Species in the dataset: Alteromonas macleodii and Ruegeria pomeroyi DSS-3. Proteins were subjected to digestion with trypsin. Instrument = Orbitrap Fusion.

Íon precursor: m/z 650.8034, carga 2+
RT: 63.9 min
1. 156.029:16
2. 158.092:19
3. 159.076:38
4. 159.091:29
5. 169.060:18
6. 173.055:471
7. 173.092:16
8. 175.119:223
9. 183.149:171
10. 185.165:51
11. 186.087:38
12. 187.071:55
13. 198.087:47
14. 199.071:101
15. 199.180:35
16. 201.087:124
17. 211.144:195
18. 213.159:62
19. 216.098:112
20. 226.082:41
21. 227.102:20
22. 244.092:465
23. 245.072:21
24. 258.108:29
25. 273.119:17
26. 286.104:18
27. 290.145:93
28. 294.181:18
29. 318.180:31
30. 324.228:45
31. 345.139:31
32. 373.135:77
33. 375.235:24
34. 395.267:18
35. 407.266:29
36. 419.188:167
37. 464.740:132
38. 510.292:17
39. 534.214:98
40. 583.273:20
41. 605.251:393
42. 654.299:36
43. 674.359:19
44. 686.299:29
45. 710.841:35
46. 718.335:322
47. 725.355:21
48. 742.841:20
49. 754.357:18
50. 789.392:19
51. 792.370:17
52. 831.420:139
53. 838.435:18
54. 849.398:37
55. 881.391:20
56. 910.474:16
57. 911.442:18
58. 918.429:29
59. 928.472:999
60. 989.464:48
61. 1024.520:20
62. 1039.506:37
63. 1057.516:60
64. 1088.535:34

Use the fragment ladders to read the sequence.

The precursor, m/z 650.8034 with charge state 2+, has neutral mass 1299.592 Da.

We read the y series from the C-terminus, starting from water plus a proton (19.018):
y1 175.119: +156.101 = R
y2 290.145: +115.026 = D
y3 419.188: +129.043 = E
y4 534.214: +115.026 = D
y5 605.251: +71.037 = A
y6 718.335: +113.084 = L/I
y7 831.420: +113.085 = L/I
y8 928.472: +97.052 = P
y9 1057.516: +129.044 = E
From the last y ion to the intact peptide (MH+): 243.08 = perhaps D + Q, or E + N, or G + W (order unknown)

b ladder from the N-terminus, baseline proton = 1.007:
b2 173.055: +172.048 = perhaps D + G (order unknown)
b3 244.092: +71.037 = A
b4 373.135: +129.043 = E
b6 583.273: +210.138 = perhaps L/I + P (order unknown)

Reading, N- to C-terminus: (172.048 Da)AEPLLADEDR (unresolved stretches are given as masses). I and L are not distinguished.

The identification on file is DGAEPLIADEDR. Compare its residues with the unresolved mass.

DG accounts for the 172.048 gap (calc. 172.048).
Total: 1299.594 Da calculated, 1299.592 Da from the precursor.

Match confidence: 99%
Ions assigned:
* 158.092 = y1-NH3
* 159.076 = internal AD-CO
* 173.055 = b2
* 173.092 = internal AE-CO
* 175.119 = y1
* 183.149 = internal PL-CO
* 187.071 = internal AD
* 201.087 = internal AE
* 211.144 = internal PL
* 216.098 = a3
* 226.082 = b3-H2O
* 227.102 = internal EP
* 244.092 = b3
* 258.108 = internal GAE
* 273.119 = y2-NH3
* 290.145 = y2
* 324.228 = internal PLI
* 345.139 = a4
* 373.135 = b4
* 395.267 = internal PLIA
* 419.188 = y3
* 464.740 = y8(2+)
* 510.292 = internal PLIAD
* 534.214 = y4
* 583.273 = b6
* 605.251 = y5
* 718.335 = y6
* 831.420 = y7
* 911.442 = y8-NH3
* 928.472 = y8
* 1039.506 = y9-H2O
* 1057.516 = y9